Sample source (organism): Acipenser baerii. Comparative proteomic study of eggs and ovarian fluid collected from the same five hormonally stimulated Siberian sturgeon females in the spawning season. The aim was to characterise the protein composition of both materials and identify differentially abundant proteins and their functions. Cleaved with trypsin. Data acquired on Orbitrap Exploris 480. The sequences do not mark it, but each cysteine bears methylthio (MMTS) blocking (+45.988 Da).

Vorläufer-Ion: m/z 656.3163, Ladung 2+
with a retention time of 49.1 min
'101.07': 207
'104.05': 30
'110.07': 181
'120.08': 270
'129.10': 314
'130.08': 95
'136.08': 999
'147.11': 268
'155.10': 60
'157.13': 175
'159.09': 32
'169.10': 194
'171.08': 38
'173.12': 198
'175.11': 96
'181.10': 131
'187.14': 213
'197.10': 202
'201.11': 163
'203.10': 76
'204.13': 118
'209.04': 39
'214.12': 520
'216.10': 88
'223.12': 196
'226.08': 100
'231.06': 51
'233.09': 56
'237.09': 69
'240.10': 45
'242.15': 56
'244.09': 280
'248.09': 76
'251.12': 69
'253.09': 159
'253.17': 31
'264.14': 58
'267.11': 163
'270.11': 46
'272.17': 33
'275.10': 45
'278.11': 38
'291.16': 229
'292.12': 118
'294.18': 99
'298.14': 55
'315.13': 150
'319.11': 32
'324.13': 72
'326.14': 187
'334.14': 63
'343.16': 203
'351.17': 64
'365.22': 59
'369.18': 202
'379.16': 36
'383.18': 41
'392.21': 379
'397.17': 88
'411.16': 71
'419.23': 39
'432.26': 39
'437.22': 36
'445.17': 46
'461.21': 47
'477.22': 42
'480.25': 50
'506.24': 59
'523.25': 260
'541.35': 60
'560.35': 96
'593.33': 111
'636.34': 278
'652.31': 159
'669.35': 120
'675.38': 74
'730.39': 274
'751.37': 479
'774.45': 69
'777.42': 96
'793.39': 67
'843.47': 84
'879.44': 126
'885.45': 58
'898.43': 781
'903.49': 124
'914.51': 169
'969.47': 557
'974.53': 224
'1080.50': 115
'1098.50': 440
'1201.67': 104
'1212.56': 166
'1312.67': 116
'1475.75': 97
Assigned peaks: 147.11 = y1, 204.13 = y2, 291.16 = y3, 392.21 = y4, 523.25 = y5, 636.34 = y6, 751.37 = y7, 898.43 = y8, 969.47 = y9, 1098.50 = y10, 1212.56 = y11, 214.12 = b2, 343.16 = b3, 506.24 = y5-NH3, 1080.50 = y10-H2O, 326.14 = b3-NH3, 397.17 = b4-NH3, 315.13 = internal-NEA, 334.14 = internal-AFD, 104.05 = imm M, 120.08 = imm F
Call: VNEAFDLMTSGK (99%)
Calculated monoisotopic mass: 1310.6177 Da
Error: +0.3 ppm
Explained intensity: 40%
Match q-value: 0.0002